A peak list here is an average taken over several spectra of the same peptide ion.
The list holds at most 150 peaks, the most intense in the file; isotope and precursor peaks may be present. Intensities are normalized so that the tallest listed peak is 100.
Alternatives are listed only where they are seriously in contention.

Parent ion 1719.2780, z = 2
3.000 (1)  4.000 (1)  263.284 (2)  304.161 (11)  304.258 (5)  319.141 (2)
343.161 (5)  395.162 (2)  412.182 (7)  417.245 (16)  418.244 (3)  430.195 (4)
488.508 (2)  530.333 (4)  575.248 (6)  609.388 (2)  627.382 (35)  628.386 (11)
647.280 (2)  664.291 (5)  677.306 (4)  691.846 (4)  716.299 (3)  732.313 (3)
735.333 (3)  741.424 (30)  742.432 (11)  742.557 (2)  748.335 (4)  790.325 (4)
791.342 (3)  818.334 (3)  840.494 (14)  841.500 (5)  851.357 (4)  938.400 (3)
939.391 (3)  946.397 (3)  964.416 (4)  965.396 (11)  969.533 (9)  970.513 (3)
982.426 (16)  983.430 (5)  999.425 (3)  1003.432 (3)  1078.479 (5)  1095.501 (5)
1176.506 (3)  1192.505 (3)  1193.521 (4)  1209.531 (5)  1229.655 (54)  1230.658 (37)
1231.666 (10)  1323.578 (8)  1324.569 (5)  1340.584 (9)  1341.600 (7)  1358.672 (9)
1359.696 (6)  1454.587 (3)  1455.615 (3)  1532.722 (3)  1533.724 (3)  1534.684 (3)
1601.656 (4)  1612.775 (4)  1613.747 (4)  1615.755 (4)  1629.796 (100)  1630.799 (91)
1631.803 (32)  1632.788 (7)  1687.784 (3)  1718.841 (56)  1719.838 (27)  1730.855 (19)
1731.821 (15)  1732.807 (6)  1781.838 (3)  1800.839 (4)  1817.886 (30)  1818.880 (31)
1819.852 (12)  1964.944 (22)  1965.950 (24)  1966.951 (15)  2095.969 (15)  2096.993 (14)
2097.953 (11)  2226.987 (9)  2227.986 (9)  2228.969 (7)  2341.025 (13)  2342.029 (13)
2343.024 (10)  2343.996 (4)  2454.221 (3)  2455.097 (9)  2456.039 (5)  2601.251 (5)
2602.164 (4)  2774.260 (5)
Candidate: NDLSYAGNFLNMMFST(ox)PC(cam)EPYEVNPILER
Assignment confidence: 0.99
Elemental formula: C151H225N37O49S3; Backbone bonds with an ion: 17 of 28; Protein: Citrate synthase (gltA, P0ABH7); Position in protein: 190-218; Species: Escherichia coli; Residues whose order the peaks leave open: N1-L3, Y5-A6, G7-F9, N11-M12, M13-F14, S15-T16, P17-C18, P20-Y21, E28-R29
Peak assignments: [(1229.655, "y(10)"), (1230.658, "y(10)+i"), (627.382, "y(5)"), (741.424, "y(6)"), (982.426, "b(9)"), (417.245, "y(3)"), (840.494, "y(7)"), (1819.852, "y(15)"), (2097.953, "y(17)"), (742.432, "y(6)+i"), (304.161, "y(2)"), (965.396, "b(9)-NH3"), (628.386, "y(5)+i"), (1231.666, "y(10)+2i"), (969.533, "y(8)"), (1358.672, "y(11)"), (1340.584, "b(12)"), (1323.578, "b(12)-NH3"), (412.182, "b(4)-H2O"), (1341.600, "b(12)+i"), (575.248, "b(5)-H2O"), (1359.696, "y(11)+i"), (664.291, "b(6)"), (841.500, "y(7)+i"), (343.161, "b(3)"), (1078.479, "b(10)-NH3"), (1095.501, "b(10)"), (983.430, "b(9)+i"), (2774.260, "y(23)"), (1324.569, "b(12)-NH3+i"), (964.416, "b(9)-H2O"), (430.195, "b(4)"), (1601.656, "b(14)-NH3"), (530.333, "y(4)"), (1615.755, "y(13)"), (418.244, "y(3)+i"), (1454.587, "b(13)-NH3"), (818.334, "b(8)-NH3"), (319.141, "int. GNF")]

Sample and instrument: In terms of species, the sample is from Escherichia coli. The peptide ions were fragmented by HCD.